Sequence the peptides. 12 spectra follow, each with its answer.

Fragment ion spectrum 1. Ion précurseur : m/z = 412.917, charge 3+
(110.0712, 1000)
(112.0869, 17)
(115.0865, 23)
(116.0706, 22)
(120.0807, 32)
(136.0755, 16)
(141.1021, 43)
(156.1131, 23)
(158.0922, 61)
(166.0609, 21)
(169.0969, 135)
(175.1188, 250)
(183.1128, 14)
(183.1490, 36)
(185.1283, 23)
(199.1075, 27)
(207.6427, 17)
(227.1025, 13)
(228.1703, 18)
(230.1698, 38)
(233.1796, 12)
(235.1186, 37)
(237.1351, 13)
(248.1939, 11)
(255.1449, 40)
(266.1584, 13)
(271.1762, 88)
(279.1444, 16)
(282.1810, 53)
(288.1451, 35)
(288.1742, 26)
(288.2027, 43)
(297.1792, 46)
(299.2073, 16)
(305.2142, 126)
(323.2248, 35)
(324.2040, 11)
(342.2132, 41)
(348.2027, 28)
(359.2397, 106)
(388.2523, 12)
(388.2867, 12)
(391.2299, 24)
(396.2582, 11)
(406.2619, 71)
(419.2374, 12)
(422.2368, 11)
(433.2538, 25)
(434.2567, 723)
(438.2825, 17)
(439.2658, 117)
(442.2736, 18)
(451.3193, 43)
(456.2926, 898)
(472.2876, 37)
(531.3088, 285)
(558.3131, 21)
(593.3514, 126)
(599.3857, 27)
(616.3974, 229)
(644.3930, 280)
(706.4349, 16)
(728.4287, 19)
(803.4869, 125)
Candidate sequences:
- [+304.2071]-EPIHPALR, 0.99
Annotated peaks: 110.0712: immonium H, 112.0869: immonium R-NH3, 141.1021: internal PA-CO, 158.0922: y(1)-NH3, 169.0969: internal PA, 175.1188: y(1), 185.1283: internal AL, 235.1186: internal HP, 271.1762: y(2)-NH3, 282.1810: internal PAL, 288.2027: y(2), 297.1792: y(5)++, 305.2142: cleaved tag, 342.2132: y(3)-NH3, 348.2027: internal PIH, 359.2397: y(3), 391.2299: b(4)++, 406.2619: a(1), 419.2374: internal IHPA, 434.2567: b(1), 438.2825: y(4)-H2O, 439.2658: y(4)-NH3, 456.2926: y(4), 531.3088: b(2), 593.3514: y(5), 616.3974: a(3), 644.3930: b(3), 706.4349: y(6), 803.4869: y(7)

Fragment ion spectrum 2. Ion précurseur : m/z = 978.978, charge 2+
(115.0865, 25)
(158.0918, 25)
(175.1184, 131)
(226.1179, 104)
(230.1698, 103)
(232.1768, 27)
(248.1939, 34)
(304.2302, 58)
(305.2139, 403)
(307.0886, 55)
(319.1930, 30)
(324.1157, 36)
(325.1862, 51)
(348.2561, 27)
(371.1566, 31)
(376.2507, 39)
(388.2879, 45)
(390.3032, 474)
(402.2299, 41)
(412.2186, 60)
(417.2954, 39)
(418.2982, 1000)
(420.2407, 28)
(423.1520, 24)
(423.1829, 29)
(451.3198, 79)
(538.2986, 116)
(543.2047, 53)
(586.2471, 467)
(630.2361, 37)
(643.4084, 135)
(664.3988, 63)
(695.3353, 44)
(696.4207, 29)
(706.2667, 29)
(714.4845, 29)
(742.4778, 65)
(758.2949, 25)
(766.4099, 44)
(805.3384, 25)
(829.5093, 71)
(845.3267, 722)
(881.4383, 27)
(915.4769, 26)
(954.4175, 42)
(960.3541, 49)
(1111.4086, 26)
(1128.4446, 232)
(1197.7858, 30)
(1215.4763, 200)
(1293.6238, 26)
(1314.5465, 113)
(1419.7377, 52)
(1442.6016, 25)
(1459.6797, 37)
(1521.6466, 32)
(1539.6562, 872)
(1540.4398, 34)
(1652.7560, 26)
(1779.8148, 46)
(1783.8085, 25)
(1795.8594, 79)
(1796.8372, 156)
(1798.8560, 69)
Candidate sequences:
- [+304.2071]-LPQVSPADSGDYVC[+45.9877]R, 0.90
Annotated peaks: 158.0918: y(1)-NH3, 175.1184: y(1), 226.1179: internal PQ, 305.2139: cleaved tag, 307.0886: y(2)-NH3, 324.1157: y(2), 325.1862: internal PQV, 371.1566: internal SPAD, 390.3032: a(1), 412.2186: internal PQVS, 418.2982: b(1), 423.1520: internal SGDY, 423.1829: y(3), 543.2047: internal PADSGD, 586.2471: y(4), 643.4084: b(3), 714.4845: a(4), 742.4778: b(4), 758.2949: y(6), 829.5093: b(5), 845.3267: y(7), 960.3541: y(8), 1111.4086: y(10)-NH3, 1128.4446: y(10), 1215.4763: y(11), 1314.5465: y(12), 1442.6016: y(13), 1521.6466: y(14)-H2O, 1539.6562: y(14)

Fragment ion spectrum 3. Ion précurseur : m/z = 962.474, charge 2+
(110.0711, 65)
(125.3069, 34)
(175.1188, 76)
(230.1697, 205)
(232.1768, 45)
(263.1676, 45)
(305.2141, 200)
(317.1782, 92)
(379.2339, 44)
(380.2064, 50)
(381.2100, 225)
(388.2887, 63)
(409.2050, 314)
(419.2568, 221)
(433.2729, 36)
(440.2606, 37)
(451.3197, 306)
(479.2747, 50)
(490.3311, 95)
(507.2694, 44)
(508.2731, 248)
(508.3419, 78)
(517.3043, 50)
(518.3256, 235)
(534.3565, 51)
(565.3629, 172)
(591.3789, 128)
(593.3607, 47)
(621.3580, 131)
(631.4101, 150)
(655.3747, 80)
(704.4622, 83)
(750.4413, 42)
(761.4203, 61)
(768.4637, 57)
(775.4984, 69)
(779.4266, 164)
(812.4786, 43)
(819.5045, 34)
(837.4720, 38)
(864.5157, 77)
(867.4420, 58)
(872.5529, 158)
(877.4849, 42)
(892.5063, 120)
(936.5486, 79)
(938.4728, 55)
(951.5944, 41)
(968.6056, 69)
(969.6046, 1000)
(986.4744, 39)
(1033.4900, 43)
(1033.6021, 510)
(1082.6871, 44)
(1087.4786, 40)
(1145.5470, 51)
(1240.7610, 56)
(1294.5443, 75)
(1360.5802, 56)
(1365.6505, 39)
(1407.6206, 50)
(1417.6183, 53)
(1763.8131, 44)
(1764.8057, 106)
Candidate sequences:
- [+304.2071]-NVLC[+45.9877]SAC[+45.9877]SGQGGK[+304.2071], 0.90
Annotated peaks: 305.2141: cleaved tag, 419.2568: b(1), 451.3197: y(1), 490.3311: a(2), 508.3419: y(2), 518.3256: b(2), 565.3629: y(3), 631.4101: b(3), 750.4413: y(5), 837.4720: y(6), 867.4420: b(5), 938.4728: b(6), 986.4744: y(7), 1087.4786: b(7)

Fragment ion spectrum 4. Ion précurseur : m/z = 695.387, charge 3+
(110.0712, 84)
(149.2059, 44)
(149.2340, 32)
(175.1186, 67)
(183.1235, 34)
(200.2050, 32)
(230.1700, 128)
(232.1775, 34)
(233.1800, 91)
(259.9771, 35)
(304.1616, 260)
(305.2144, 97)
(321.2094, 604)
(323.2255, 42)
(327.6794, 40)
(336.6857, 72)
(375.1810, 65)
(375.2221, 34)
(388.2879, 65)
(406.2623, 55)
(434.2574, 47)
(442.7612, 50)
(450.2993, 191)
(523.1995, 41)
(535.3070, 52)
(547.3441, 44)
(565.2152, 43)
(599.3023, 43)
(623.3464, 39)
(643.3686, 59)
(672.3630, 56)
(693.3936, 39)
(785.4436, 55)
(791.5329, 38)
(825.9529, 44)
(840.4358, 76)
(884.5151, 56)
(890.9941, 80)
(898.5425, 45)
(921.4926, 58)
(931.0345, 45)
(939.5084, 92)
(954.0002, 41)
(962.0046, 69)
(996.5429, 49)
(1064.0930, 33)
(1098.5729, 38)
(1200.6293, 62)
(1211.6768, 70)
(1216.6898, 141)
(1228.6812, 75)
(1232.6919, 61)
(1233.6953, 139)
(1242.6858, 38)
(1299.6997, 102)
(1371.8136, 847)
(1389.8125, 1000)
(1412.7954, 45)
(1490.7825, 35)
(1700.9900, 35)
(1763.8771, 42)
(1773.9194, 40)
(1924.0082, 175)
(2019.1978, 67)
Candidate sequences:
- [+304.2071]-ETHIVWYK[+304.2071]DER, 0.99
Annotated peaks: 110.0712: immonium H, 175.1186: y(1), 304.1616: y(2), 305.2144: cleaved tag, 327.6794: b(3)-H2O++, 336.6857: b(3)++, 406.2623: a(1), 434.2574: b(1), 442.7612: b(5)++, 535.3070: b(2), 672.3630: b(3), 785.4436: b(4), 825.9529: y(10)++, 884.5151: b(5), 890.9941: b(9)++, 996.5429: y(5)-H2O, 1200.6293: y(6), 1299.6997: y(7), 1412.7954: y(8)

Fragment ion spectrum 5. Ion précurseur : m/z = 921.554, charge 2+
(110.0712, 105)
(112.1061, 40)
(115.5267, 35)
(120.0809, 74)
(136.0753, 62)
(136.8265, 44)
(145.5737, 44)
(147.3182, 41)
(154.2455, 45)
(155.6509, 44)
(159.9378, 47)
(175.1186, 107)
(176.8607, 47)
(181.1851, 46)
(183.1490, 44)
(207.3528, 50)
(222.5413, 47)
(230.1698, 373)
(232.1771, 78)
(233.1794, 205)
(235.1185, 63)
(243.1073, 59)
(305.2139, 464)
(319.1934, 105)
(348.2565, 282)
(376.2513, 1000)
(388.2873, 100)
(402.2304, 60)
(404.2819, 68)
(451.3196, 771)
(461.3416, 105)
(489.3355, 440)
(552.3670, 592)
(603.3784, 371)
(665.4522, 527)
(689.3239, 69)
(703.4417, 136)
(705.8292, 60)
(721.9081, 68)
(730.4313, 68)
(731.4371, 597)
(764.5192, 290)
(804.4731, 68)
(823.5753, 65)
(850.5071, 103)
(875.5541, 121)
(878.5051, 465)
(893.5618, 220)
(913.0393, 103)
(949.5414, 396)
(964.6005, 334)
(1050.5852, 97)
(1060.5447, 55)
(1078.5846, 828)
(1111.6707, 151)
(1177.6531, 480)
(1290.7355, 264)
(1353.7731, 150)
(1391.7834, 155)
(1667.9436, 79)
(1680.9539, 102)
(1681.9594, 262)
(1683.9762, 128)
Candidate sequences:
- [+304.2071]-AINQFAEVLTK[+304.2071], 0.99
Annotated peaks: 120.0809: immonium F, 243.1073: internal NQ, 305.2139: cleaved tag, 348.2565: a(1), 376.2513: b(1), 451.3196: y(1), 461.3416: a(2), 489.3355: b(2), 552.3670: y(2), 603.3784: b(3), 665.4522: y(3), 703.4417: a(4), 731.4371: b(4), 764.5192: y(4), 850.5071: a(5), 875.5541: y(5)-H2O, 878.5051: b(5), 893.5618: y(5), 913.0393: prec-NH3++, 949.5414: b(6), 964.6005: y(6), 1050.5852: a(7), 1078.5846: b(7), 1111.6707: y(7), 1177.6531: b(8), 1290.7355: b(9), 1353.7731: y(9), 1391.7834: b(10)

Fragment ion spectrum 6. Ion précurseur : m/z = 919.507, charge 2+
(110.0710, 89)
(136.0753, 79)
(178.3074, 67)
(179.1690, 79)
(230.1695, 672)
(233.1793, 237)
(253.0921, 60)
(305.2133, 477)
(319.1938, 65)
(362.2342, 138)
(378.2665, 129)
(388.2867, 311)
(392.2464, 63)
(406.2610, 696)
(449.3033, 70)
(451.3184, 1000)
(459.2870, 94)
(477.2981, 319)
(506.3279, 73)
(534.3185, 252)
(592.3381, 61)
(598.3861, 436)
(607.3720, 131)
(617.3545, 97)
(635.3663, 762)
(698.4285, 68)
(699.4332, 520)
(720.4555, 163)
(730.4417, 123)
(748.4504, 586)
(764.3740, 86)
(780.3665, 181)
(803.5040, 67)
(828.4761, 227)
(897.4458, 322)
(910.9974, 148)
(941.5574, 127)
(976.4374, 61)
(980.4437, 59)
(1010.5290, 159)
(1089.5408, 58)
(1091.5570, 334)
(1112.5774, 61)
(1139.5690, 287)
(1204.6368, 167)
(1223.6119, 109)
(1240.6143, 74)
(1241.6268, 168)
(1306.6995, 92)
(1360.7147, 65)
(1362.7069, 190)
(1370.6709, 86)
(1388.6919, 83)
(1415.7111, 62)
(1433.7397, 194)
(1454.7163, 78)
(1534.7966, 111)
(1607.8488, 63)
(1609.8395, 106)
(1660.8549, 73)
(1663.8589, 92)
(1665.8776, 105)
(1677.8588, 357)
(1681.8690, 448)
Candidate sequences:
- [+304.2071]-TAGTIC[+45.9877]LETFK[+304.2071], 0.90
Annotated peaks: 305.2133: cleaved tag, 378.2665: a(1), 406.2610: b(1), 449.3033: a(2), 451.3184: y(1), 459.2870: b(2)-H2O, 477.2981: b(2), 506.3279: a(3), 534.3185: b(3), 598.3861: y(2), 607.3720: a(4), 617.3545: b(4)-H2O, 635.3663: b(4), 699.4332: y(3), 720.4555: a(5), 730.4417: b(5)-H2O, 748.4504: b(5), 828.4761: y(4), 897.4458: b(6), 910.9974: prec-NH3++, 941.5574: y(5), 1010.5290: b(7), 1139.5690: b(8), 1240.6143: b(9), 1415.7111: y(10)-NH3

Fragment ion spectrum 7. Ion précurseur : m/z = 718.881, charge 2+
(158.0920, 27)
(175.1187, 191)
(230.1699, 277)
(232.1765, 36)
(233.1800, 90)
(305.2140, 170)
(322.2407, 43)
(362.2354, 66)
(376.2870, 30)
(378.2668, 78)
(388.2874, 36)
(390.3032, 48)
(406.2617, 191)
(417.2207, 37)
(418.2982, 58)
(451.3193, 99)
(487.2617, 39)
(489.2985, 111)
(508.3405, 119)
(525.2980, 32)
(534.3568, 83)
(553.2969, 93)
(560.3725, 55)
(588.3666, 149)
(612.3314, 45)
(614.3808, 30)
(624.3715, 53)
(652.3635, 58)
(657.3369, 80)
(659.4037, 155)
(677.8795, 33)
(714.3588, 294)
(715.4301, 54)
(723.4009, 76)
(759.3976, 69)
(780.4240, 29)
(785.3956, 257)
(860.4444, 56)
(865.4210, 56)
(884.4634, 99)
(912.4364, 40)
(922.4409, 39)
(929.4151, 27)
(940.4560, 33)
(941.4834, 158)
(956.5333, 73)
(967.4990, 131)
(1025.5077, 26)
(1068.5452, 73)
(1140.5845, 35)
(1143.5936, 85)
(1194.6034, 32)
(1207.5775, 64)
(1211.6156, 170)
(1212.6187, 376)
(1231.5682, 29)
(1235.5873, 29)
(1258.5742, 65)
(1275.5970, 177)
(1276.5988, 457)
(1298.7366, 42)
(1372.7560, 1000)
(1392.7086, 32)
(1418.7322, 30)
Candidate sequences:
- [+304.2071]-TM[+15.9949]VAGC[+45.9877]GK[+304.2071], 0.90
Annotated peaks: 305.2140: cleaved tag, 378.2668: a(1), 406.2617: b(1), 451.3193: y(1), 489.2985: b(2)-CH4SO, 508.3405: y(2), 525.2980: a(2), 553.2969: b(2), 588.3666: b(3)-CH4SO, 624.3715: a(3), 652.3635: b(3), 657.3369: y(3), 659.4037: b(4)-CH4SO, 714.3588: y(4), 723.4009: b(4), 780.4240: b(5), 785.3956: y(5), 865.4210: b(6)-CH4SO, 884.4634: y(6), 922.4409: b(7)-CH4SO, 929.4151: b(6), 967.4990: y(7)-CH4SO

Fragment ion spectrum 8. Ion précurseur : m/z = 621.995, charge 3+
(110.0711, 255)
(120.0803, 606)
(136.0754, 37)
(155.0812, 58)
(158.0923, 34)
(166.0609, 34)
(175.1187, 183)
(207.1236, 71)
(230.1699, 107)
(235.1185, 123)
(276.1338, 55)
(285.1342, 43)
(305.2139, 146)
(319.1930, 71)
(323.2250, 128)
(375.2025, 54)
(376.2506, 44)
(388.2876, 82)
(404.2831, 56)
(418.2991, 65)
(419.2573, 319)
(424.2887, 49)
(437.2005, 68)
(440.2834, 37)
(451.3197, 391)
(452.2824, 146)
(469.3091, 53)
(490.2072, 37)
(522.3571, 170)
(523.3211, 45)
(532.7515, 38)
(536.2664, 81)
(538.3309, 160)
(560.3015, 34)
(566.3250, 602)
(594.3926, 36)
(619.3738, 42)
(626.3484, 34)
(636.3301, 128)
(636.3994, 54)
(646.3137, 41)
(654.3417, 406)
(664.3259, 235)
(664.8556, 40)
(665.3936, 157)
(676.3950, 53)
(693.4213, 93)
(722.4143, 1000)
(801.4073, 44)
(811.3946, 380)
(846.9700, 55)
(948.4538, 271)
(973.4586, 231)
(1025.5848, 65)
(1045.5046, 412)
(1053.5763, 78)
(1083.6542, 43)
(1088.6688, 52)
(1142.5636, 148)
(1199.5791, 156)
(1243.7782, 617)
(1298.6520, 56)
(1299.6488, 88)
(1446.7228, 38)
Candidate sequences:
- [+304.2071]-NFVGPPHFQVIC[+45.9877]R, 0.90
Annotated peaks: 110.0711: immonium H, 120.0803: immonium F, 155.0812: internal GP, 158.0923: y(1)-NH3, 175.1187: y(1), 207.1236: internal PH-CO, 235.1185: internal PH, 276.1338: internal FQ, 285.1342: internal HF, 305.2139: cleaved tag, 375.2025: internal FQV, 419.2573: b(1), 437.2005: y(3), 536.2664: y(4), 538.3309: a(2), 566.3250: b(2), 664.3259: y(5), 664.8556: b(9)++, 665.3936: b(3), 722.4143: b(4), 811.3946: y(6), 948.4538: y(7), 1025.5848: a(7), 1045.5046: y(8), 1053.5763: b(7), 1142.5636: y(9), 1199.5791: y(10), 1298.6520: y(11), 1299.6488: y(11) 13C

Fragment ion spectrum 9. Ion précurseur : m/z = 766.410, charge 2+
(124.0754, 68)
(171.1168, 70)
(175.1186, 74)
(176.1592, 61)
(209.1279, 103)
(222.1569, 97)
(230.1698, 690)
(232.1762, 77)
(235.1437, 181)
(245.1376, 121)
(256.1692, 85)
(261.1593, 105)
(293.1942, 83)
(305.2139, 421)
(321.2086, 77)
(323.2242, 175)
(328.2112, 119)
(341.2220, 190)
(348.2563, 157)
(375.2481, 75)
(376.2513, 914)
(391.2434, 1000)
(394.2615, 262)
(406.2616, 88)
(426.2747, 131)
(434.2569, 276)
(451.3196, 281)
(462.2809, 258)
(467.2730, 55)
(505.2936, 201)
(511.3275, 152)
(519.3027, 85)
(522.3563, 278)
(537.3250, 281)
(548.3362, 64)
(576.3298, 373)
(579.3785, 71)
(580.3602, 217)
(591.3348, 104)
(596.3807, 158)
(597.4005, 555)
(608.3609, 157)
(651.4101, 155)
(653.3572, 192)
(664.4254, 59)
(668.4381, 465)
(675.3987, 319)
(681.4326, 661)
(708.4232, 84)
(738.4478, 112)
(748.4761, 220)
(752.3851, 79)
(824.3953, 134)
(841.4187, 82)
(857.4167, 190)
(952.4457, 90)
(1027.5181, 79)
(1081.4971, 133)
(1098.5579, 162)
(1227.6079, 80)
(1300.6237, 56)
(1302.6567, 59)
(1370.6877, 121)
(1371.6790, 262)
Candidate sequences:
- [+304.2071]-EAAVC[+45.9877]QEK[+304.2071], 0.90
Annotated peaks: 305.2139: cleaved tag, 406.2616: a(1), 434.2569: b(1), 451.3196: y(1), 505.2936: b(2), 548.3362: a(3), 576.3298: b(3), 580.3602: y(2), 675.3987: b(4), 708.4232: y(3), 824.3953: b(5), 857.4167: y(4), 952.4457: b(6), 1027.5181: y(6), 1081.4971: b(7), 1098.5579: y(7)

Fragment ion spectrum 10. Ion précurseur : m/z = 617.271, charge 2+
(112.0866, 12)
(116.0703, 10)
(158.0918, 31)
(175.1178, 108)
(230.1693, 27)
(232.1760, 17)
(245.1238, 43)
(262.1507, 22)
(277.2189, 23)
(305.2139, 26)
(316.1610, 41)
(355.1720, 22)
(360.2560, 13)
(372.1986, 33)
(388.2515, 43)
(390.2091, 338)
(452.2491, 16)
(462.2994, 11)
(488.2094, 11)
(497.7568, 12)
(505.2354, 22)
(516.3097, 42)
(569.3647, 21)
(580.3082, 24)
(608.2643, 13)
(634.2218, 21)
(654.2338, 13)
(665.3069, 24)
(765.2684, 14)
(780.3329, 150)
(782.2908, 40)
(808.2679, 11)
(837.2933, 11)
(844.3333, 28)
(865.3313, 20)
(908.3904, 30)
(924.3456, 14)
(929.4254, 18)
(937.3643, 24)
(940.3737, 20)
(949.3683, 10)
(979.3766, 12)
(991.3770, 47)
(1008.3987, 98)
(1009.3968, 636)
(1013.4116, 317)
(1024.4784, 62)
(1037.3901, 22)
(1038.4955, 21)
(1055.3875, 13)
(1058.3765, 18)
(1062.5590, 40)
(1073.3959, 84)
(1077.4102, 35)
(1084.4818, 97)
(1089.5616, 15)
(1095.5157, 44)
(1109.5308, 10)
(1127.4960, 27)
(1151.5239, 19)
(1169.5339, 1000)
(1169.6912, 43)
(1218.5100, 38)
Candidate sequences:
- [+304.2071]-M[+15.9949]QC[+45.9877]DQSR, 0.90
Annotated peaks: 112.0866: immonium R-NH3, 158.0918: y(1)-NH3, 175.1178: y(1), 245.1238: y(2)-NH3, 262.1507: y(2), 305.2139: cleaved tag, 372.1986: y(3)-H2O, 390.2091: y(3), 452.2491: b(1), 488.2094: y(4)-NH3, 505.2354: y(4), 516.3097: b(2)-CH4SO, 580.3082: b(2), 608.2643: prec-H2O++, 654.2338: y(5), 665.3069: b(3)-CH4SO, 765.2684: y(6)-NH3, 780.3329: b(4)-CH4SO, 782.2908: y(6), 844.3333: b(4), 908.3904: b(5)-CH4SO

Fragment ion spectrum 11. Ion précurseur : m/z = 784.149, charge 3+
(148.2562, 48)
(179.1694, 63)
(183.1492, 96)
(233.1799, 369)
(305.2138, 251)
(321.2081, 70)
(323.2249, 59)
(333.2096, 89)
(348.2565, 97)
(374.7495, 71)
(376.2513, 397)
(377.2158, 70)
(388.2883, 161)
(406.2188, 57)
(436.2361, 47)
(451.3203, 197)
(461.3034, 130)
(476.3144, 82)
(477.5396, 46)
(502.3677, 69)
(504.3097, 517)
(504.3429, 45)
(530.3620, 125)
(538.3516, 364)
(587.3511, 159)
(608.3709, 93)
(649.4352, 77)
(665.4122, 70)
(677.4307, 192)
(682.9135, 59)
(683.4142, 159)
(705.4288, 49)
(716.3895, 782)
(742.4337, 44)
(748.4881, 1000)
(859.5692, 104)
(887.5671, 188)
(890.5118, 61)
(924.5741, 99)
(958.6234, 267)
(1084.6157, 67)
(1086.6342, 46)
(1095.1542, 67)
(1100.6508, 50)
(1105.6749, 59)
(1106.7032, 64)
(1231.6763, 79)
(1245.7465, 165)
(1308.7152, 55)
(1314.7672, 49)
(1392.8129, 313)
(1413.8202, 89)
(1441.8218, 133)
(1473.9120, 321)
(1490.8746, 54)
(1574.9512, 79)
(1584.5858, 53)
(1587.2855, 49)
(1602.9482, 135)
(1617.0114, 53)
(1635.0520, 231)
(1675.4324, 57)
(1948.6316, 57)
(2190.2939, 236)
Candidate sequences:
- [+304.2071]-AQPDPK[+304.2071]FPIPISK[+304.2071], 0.99
Annotated peaks: 305.2138: cleaved tag, 348.2565: a(1), 374.7495: y(4)++, 376.2513: b(1), 451.3203: y(1), 476.3144: a(2), 502.3677: internal PK[+304.2071]-CO, 504.3097: b(2), 530.3620: internal PK[+304.2071], 538.3516: y(2), 677.4307: internal PK[+304.2071]F, 716.3895: b(4), 748.4881: y(4), 887.5671: internal PK[+304.2071]FPI, 958.6234: y(6), 1245.7465: b(6), 1392.8129: b(7), 1574.9512: a(9), 1602.9482: b(9), 1635.0520: y(9)

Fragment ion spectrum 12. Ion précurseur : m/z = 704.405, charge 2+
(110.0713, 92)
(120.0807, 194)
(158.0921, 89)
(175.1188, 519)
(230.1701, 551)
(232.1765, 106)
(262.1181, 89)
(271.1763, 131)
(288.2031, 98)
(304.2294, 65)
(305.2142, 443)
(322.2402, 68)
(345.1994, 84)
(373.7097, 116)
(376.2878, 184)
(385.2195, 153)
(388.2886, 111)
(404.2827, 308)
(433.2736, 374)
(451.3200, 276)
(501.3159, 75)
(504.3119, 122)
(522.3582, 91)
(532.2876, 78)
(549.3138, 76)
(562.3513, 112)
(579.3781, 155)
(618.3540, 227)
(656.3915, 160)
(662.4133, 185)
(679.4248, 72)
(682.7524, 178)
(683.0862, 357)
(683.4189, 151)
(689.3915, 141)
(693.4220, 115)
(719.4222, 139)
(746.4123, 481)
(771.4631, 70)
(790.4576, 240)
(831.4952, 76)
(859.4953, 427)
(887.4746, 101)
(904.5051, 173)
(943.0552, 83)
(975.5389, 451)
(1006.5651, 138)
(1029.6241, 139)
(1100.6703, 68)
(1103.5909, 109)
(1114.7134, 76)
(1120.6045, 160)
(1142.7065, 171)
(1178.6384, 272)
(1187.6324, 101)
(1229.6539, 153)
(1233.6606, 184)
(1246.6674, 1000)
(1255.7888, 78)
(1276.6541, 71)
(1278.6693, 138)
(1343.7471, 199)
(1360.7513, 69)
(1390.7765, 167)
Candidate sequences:
- [+304.2071]-QANAGLFNLR, 0.99
Annotated peaks: 120.0807: immonium F, 158.0921: y(1)-NH3, 175.1188: y(1), 271.1763: y(2)-NH3, 288.2031: y(2), 305.2142: cleaved tag, 385.2195: y(3)-NH3, 433.2736: b(1), 504.3119: b(2), 532.2876: y(4)-NH3, 549.3138: y(4), 618.3540: b(3), 689.3915: b(4), 719.4222: y(6), 746.4123: b(5), 790.4576: y(7), 859.4953: b(6), 887.4746: y(8)-NH3, 904.5051: y(8), 975.5389: y(9), 1006.5651: b(7), 1103.5909: b(8)-NH3, 1120.6045: b(8)

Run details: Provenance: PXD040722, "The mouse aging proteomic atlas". This sample is of Mus musculus origin. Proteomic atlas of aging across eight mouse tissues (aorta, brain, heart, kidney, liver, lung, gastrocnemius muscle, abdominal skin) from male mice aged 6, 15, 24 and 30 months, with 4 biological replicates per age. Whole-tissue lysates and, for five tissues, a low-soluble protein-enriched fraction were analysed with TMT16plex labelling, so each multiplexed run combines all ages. Peptides were produced with trypsin as the protease. Instrument of acquisition: Orbitrap Fusion Lumos.